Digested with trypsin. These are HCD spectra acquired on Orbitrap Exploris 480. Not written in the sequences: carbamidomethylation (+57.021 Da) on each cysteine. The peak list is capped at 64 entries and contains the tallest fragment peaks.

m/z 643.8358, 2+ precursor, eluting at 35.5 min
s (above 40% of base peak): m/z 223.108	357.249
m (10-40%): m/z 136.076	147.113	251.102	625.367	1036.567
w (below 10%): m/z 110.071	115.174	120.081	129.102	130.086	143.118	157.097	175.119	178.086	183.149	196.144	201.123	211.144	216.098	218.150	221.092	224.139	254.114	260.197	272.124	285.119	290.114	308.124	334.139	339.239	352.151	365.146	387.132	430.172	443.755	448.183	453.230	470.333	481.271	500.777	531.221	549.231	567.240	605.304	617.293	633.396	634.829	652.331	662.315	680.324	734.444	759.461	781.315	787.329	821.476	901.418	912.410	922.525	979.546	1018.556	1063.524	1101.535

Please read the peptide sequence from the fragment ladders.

The precursor at m/z 643.8358, charge 2+, has a neutral mass of 1285.657 Da.

y ions in order from the C-terminus, measured from water plus a proton (19.018):
y1 147.113: +128.095 = K
y2 260.197: +113.084 = L/I
y3 357.249: +97.052 = P
y4 470.333: +113.084 = L/I
y5 633.396: +163.063 = Y
y6 734.444: +101.048 = T
y7 821.476: +87.032 = S
y8 922.525: +101.049 = T
y9 979.546: +57.021 = G
y10 1036.567: +57.021 = G
The whole peptide (MH+) lies 250.10 above the last y ion, matching a gap (could be S + Y, in either order)

b ladder, starting at 1.007 for a proton, read from the N-terminus:
b2 251.102: +250.095 = a gap (could be S + Y, in either order)
b3 308.124: +57.022 = G
b4 365.146: +57.022 = G

What the steps support is [250.095]GGTSTYLPLK; they leave the rest open. L stands for leucine or isoleucine, which have the same mass.

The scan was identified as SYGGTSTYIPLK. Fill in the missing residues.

250.095: SY, 250.095 by calculation
Peptide mass: 1285.655 Da (calculated).

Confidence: near certain, 99%
Marked peaks: [(147.113, "y1 +K"), (260.197, "y2 +L"), (357.249, "y3 +P"), (470.333, "y4 +I"), (633.396, "y5 +Y"), (734.444, "y6 +T"), (821.476, "y7 +S"), (922.525, "y8 +T"), (979.546, "y9 +G"), (1036.567, "y10 +G"), (251.102, "b2 +SY"), (308.124, "b3 +G"), (365.146, "b4 +G"), (129.102, "y1-H2O"), (130.086, "y1-NH3"), (339.239, "y3-H2O"), (481.271, "y9-H2O 2+"), (1018.556, "y10-H2O"), (290.114, "b3-H2O"), (448.183, "b5-H2O"), (912.410, "b9-H2O"), (223.108, "a2"), (634.829, "p-H2O 2+"), (183.149, "int IP-CO"), (211.144, "int IP"), (216.098, "int GGT"), (221.092, "int YG"), (334.139, "int STY-H2O"), (352.151, "int STY"), (136.076, "immonium Y")]